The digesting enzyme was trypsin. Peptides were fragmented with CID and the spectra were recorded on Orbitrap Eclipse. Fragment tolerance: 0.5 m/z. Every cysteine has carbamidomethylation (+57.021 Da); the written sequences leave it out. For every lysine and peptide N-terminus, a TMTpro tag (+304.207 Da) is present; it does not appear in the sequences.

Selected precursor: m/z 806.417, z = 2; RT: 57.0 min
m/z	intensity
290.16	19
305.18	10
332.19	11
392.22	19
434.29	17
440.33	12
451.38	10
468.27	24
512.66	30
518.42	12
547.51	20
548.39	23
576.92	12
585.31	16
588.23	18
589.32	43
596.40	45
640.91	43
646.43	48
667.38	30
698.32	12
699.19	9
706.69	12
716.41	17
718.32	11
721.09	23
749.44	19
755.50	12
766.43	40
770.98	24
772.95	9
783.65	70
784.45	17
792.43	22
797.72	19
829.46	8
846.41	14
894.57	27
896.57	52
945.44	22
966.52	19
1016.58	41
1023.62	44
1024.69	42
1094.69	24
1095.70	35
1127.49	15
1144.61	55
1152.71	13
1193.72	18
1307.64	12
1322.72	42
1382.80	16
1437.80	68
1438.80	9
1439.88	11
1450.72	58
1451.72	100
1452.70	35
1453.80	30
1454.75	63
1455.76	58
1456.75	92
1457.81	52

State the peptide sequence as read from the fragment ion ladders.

Precursor at m/z 806.417 and 2+, hence neutral mass 1610.819 Da.

y series, C-terminal residue first, counted from water plus a proton (19.018):
y2 290.16: +271.14 = a gap that could be D + R
y4 518.42: +228.26 = a gap that could be D + L/I, or E + V, or M + P, or N + N
y5 589.32: +70.90 = A
y6 718.32: +129.00 = E
y7 846.41: +128.09 = Q
y8 945.44: +99.03 = V
y9 1016.58: +71.14 = A
y10 1144.61: +128.03 = Q
How far from the last y ion to MH+? 467.22 = Y with the terminal +304.21

Reading from the N-terminal end, the b series starts at a proton (1.007):
b1 468.27: +467.26 = Y with the terminal +304.21
b2 596.40: +128.13 = Q
b3 667.38: +70.98 = A
b4 766.43: +99.05 = V
b5 894.57: +128.14 = Q
b6 1023.62: +129.05 = E
b7 1094.69: +71.07 = A
b8 1193.72: +99.03 = V
b9 1322.72: +129.00 = E
b10 1437.80: +115.08 = D
Spacing between the final b ion and MH+ minus water: 156.02 = R

The matched peptide is YQAVQEAVEDR, calculated mass 1610.822 Da.

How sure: 99%
Peak annotations: 290.16 y2; 518.42 y4; 589.32 y5; 718.32 y6; 846.41 y7; 945.44 y8; 1016.58 y9; 1144.61 y10; 468.27 b1; 596.40 b2; 667.38 b3; 766.43 b4; 894.57 b5; 1023.62 b6; 1094.69 b7; 1193.72 b8; 1322.72 b9; 1437.80 b10; 829.46 y7-NH3; 749.44 b4-NH3; 440.33 a1; 797.72 precursor-H2O++; 1438.80 b10 iso1